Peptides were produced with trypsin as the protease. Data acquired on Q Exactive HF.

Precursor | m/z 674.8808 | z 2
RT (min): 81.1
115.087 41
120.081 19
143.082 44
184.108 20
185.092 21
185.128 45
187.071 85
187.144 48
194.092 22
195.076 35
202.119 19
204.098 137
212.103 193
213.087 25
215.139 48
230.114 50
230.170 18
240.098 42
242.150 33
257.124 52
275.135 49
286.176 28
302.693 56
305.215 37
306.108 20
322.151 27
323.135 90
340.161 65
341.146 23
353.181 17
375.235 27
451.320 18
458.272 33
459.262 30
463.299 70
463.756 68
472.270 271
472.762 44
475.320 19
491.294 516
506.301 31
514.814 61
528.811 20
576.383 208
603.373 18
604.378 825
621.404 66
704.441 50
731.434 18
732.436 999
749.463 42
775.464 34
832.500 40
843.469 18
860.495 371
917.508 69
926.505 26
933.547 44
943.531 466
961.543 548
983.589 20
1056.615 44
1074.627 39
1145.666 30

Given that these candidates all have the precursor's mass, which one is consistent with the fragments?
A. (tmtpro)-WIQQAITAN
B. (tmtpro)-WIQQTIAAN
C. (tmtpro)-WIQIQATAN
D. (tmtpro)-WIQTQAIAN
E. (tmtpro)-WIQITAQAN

B, that is, (tmtpro)-WIQQTIAAN. The number of matched b and y ions is 6 for A, 9 for B, 5 for C, 6 for D and 5 for E.

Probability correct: 99%
Annotated peaks: 204.098 is y2+ | 275.135 is y3+ | 491.294 is b1+ | 604.378 is b2+ | 732.436 is b3+ | 860.495 is b4+ | 961.543 is b5+ | 1074.627 is b6+ | 1145.666 is b7+ | 187.071 is y2-NH3+ | 257.124 is y3-H2O+ | 843.469 is b4-NH3+ | 943.531 is b5-H2O+ | 1056.615 is b6-H2O+ | 463.299 is a1+ | 576.383 is a2+ | 704.441 is a3+ | 832.500 is a4+ | 933.547 is a5+ | 115.087 is internal-AA-CO | 143.082 is internal-AA | 185.128 is internal-IA | 187.144 is internal-TI-CO | 202.119 is internal-QT-CO | 212.103 is internal-QT-H2O | 215.139 is internal-TI | 230.114 is internal-QT | 242.150 is internal-IQ | 286.176 is internal-TIA | 305.215 is tag ion